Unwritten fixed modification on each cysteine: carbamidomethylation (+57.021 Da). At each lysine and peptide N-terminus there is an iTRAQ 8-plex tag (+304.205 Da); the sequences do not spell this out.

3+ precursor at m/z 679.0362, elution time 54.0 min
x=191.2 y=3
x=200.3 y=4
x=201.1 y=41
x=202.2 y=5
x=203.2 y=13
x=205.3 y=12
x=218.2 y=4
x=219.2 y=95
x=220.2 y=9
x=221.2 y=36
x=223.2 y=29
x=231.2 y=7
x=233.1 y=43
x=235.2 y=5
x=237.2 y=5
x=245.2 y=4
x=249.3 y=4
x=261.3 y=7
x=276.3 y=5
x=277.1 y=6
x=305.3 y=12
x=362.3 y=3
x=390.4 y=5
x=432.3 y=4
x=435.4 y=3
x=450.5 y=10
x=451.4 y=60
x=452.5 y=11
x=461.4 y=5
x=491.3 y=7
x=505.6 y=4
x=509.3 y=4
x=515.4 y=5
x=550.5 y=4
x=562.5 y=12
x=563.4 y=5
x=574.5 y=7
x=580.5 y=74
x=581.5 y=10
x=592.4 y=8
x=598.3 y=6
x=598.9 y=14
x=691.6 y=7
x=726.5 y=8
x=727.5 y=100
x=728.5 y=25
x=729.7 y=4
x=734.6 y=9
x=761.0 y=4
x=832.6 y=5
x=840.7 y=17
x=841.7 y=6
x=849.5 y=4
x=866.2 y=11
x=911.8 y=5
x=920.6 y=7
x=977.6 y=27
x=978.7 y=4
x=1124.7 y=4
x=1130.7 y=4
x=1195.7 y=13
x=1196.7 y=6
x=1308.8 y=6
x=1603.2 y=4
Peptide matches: {"ESAAADAGFALFEK": "99%"}
Formula: C78[13C]14H143N21[15N]2O28
Theoretical neutral mass: 2034.0883 Da
Mass error: -0.8 ppm
Backbone bonds with an ion: 10 of 13
Order taken from the database: E1-A3
Fragment matches:
451.4 → y1
580.5 → y2
727.5 → y3
840.7 → y4
911.8 → y5
592.4 → b3
734.6 → b5
849.5 → b6
920.6 → b7
977.6 → b8
1124.7 → b9
1195.7 → b10
598.3 → b10++
1308.8 → b11
562.5 → y2-H2O
574.5 → b3-H2O
452.5 → y1 isotope
581.5 → y2 isotope
841.7 → y4 isotope
978.7 → b8 isotope
1196.7 → b10 isotope

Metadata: The sample was taken from Rattus rattus. Conditions of this sample: material: INS-1E insulinoma cells; strain: INS-1E. Protease: trypsin. MS2 spectra: CID, acquired on LTQ Orbitrap Velos. Fragment tolerance: 0.5 m/z.